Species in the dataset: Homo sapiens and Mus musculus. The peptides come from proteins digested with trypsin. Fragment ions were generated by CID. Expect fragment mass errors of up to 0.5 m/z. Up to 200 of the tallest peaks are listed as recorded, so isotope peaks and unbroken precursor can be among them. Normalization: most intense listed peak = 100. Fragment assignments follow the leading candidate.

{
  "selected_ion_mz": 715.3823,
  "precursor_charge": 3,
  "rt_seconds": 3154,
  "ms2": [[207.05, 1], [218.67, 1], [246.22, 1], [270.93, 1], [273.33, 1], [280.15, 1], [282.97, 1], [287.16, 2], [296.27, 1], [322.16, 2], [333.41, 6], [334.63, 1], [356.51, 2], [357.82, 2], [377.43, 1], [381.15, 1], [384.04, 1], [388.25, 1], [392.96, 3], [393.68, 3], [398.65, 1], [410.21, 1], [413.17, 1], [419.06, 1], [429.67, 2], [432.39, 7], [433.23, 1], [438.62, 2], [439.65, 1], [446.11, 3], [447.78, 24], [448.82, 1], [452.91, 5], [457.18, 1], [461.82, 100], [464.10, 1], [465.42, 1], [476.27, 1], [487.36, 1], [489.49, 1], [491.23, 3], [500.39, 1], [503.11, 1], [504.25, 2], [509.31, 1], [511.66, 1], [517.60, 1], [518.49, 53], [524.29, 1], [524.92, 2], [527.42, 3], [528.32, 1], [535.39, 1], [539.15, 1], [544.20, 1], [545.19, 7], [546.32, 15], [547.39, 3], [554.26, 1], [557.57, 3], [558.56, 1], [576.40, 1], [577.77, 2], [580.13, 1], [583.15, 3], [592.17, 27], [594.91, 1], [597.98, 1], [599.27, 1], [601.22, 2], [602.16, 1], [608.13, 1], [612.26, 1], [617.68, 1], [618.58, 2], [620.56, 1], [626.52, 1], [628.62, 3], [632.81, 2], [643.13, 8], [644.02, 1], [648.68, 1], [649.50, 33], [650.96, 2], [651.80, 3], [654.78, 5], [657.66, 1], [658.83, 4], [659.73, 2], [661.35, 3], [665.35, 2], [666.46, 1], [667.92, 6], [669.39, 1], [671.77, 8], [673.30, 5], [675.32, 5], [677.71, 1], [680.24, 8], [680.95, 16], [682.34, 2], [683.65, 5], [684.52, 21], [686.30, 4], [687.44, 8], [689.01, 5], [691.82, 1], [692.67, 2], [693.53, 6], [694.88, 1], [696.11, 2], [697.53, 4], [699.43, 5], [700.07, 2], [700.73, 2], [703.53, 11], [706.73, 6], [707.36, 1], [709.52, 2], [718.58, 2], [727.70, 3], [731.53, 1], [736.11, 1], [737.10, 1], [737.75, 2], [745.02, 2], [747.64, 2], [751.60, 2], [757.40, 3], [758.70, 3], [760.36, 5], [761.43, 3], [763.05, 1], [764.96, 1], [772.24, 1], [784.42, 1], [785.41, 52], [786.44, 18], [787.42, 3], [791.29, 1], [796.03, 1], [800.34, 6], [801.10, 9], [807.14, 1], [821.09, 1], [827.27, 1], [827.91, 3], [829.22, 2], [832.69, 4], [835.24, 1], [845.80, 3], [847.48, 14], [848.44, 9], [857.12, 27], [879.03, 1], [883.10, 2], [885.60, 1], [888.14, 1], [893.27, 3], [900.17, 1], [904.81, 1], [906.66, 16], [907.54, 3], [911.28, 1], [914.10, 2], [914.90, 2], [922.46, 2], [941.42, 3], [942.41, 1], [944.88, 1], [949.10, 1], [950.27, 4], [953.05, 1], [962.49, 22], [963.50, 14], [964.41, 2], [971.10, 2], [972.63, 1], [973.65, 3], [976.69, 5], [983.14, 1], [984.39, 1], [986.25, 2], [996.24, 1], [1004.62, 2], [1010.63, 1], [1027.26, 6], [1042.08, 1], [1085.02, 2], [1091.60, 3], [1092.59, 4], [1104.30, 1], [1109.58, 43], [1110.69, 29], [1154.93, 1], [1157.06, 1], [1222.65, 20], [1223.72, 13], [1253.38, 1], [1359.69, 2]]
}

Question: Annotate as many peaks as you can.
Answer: y4+ 432.39 | y7+ 760.36 | y8+ 847.48 | y9+ 962.49 | y10+ 1109.58 | y11+ 1222.65 | y12++ 680.24 | y14++ 751.60 | b4+ 546.32 | b7+ 785.41 | b8++ 461.82 | b9++ 518.49 | b10++ 592.17 | b11++ 649.50 | b15++ 857.12 | b16++ 906.66 | y5-H2O+ 527.42 | y10-H2O+ 1091.60 | y10-NH3+ 1092.59 | y12-NH3++ or y12-H2O++ 671.77 | y4+ 13C 433.23 | y5-H2O+ 13C 528.32 | b4+ 13C 547.39 | y7+ 13C 761.43 | b7+ 13C 786.44 | y8+ 13C 848.44 | y9+ 13C 963.50 | y10+ 13C 1110.69 | y11+ 13C 1223.72

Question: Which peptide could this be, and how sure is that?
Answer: [TMT6plex]-SASAPAAHLFDSSQLVSAR, high, 99%

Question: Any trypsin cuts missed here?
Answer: Count: 0.

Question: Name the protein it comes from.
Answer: Junction-mediating and -regulatory protein (Jmy, Q9QXM1, Mus musculus), residues 849 to 867.

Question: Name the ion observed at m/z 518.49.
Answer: mz=518.49; ion=b9++; description=the first 9 residues (SASAPAAHL), charge 2+